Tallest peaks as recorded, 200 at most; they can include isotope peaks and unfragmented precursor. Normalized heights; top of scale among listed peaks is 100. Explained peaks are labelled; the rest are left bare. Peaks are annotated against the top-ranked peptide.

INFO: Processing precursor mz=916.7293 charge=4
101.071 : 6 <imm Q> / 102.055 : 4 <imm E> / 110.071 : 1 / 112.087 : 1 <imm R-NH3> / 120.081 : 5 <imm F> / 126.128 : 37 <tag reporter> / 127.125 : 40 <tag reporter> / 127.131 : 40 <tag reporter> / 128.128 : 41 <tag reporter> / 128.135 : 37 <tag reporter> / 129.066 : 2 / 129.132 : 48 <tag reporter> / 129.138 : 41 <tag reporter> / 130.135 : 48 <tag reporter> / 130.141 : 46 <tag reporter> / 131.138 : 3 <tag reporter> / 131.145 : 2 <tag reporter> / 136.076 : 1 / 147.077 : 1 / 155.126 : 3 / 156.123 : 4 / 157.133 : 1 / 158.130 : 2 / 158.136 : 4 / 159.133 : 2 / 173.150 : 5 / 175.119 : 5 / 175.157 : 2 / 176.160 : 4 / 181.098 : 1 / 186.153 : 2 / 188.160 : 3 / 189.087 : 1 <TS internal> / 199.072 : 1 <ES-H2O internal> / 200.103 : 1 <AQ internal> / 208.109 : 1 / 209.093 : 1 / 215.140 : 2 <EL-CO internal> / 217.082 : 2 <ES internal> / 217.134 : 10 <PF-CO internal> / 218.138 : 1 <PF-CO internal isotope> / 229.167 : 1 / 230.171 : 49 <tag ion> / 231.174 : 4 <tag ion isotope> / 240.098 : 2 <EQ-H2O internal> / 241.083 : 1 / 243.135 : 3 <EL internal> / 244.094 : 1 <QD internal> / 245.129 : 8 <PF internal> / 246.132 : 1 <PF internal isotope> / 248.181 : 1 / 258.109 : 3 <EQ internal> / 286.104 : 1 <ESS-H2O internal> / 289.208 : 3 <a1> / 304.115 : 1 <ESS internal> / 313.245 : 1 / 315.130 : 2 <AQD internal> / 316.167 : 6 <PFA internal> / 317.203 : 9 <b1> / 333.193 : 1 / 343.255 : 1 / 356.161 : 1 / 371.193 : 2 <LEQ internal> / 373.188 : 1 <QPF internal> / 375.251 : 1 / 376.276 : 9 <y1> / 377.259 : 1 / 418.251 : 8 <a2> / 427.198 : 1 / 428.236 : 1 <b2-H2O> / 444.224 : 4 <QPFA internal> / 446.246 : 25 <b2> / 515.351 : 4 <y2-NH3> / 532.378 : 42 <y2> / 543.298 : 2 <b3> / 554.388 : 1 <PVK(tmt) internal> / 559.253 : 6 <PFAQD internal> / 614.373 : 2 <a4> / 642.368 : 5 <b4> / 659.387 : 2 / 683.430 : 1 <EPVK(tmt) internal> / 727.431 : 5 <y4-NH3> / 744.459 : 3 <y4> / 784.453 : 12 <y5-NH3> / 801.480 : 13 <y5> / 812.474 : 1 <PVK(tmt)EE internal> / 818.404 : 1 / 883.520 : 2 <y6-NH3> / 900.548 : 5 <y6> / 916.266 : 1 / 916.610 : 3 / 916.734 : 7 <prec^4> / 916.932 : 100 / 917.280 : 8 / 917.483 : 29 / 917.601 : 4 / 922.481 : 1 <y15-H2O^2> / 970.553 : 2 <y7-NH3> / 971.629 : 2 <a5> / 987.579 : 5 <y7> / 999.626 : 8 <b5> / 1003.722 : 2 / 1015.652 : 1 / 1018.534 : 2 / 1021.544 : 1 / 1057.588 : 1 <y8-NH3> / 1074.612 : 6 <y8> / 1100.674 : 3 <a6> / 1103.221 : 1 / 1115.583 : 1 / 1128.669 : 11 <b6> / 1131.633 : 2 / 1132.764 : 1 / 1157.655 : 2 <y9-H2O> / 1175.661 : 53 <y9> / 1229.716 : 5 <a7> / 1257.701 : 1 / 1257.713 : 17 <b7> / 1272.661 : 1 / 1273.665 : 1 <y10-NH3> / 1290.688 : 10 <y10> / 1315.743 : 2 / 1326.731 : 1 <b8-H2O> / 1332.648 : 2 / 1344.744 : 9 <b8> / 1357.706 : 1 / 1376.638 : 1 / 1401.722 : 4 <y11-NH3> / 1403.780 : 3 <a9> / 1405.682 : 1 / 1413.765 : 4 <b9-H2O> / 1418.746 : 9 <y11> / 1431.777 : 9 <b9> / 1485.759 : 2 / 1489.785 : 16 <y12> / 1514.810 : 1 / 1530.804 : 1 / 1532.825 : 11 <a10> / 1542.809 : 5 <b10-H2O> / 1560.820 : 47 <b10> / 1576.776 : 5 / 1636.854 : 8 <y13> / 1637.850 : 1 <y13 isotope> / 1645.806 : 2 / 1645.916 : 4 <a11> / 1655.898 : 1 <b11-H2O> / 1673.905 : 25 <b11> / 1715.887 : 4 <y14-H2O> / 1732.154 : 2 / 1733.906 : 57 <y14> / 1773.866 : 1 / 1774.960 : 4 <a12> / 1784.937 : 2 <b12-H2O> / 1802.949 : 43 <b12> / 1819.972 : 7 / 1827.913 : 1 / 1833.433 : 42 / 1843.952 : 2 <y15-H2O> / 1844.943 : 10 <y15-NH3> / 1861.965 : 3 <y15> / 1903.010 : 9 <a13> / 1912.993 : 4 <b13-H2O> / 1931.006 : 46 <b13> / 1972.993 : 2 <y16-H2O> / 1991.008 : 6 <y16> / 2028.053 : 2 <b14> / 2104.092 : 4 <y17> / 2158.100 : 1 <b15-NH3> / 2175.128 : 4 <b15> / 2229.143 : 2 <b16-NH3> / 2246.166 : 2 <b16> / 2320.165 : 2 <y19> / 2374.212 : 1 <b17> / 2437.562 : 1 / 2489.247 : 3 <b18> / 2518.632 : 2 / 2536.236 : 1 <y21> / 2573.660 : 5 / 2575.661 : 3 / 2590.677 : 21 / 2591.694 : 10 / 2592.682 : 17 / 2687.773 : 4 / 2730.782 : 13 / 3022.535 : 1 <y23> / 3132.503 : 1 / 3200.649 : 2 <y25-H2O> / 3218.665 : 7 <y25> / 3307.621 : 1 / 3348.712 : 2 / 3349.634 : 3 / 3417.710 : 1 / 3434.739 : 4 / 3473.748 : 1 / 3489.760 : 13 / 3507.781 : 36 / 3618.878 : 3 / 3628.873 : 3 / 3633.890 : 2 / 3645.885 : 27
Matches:
- (tmt)-SEPVK(tmt)EESSELEQPFAQDTSSVGPDRK(tmt), probability 99%
Modified residues: a TMT 6/10/11-plex tag on the N-terminus, a TMT 6/10/11-plex tag on K5 and a TMT 6/10/11-plex tag on K27; Monoisotopic mass: 3662.8884 Da; Precursor error: -0.1 ppm; Cleavages seen: 25 of 26; Neutral mass: 3662.888 Da

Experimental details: Species: Homo sapiens. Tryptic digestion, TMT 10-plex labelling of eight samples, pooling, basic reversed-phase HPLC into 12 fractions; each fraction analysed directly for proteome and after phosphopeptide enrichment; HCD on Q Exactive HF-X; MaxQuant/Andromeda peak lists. Recorded for this sample: strain: iPSC line with NKX2-1 GFP and SFTPC tdTomato reporters; material: iPSC-derived alveolar epithelial type 2 cells; genotype: doxycycline-inducible KRAS G12D in AAVS1; extract: whole proteome; tmt mix: doxycycline vs vehicle. Enzymatic digestion was performed using trypsin. MS instrument: Q Exactive HF-X. Fragment peaks have been charge-reduced to 1+ wherever their charge could be determined.